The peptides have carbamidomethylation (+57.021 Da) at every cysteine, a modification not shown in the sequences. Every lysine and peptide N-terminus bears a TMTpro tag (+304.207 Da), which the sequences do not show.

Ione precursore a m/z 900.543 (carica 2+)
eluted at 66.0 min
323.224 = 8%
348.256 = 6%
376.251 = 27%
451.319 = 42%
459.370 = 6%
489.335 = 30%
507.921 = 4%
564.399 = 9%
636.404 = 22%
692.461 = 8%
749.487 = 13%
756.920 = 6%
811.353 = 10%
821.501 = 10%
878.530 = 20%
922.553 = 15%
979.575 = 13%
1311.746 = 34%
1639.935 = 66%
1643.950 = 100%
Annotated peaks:
* 348.256 = a1
* 376.251 = b1
* 451.319 = y1
* 489.335 = b2
* 564.399 = y2
* 636.404 = b3
* 692.461 = y3
* 749.487 = b4
* 821.501 = y4
* 878.530 = b5
* 922.553 = y5
* 979.575 = b6
* 1311.746 = y8
Peptide: ALFLETEQLK (prob. 0.99)
Modified residues: only the fixed ones; Molecular formula: C71[13C]14H140N14[15N]4O23; Calculated mass: 1799.0690 Da; Matched intensity: 55%; Protein match: CD166 antigen (ALCAM, Q13740); Location: 143-152; Protein's organism: Homo sapiens; Observed mass: 1799.071 Da

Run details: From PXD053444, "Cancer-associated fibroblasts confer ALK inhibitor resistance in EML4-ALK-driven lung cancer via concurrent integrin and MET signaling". Taxon: Homo sapiens. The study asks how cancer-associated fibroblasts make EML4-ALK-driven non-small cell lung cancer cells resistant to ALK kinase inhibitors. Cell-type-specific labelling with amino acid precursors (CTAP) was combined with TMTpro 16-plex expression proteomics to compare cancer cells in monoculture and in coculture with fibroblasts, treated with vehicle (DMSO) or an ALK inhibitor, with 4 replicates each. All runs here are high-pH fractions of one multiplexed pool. Recorded for this sample: run type: fraction series; extract: whole proteome (no phospho-enrichment); tmt channels: vehicle (DMSO) or ALK inhibitor (AL1), monoculture or coculture with fibroblasts, 4 replicates each; fraction: 19. The proteins had been digested by trypsin. The instrument used was Q Exactive.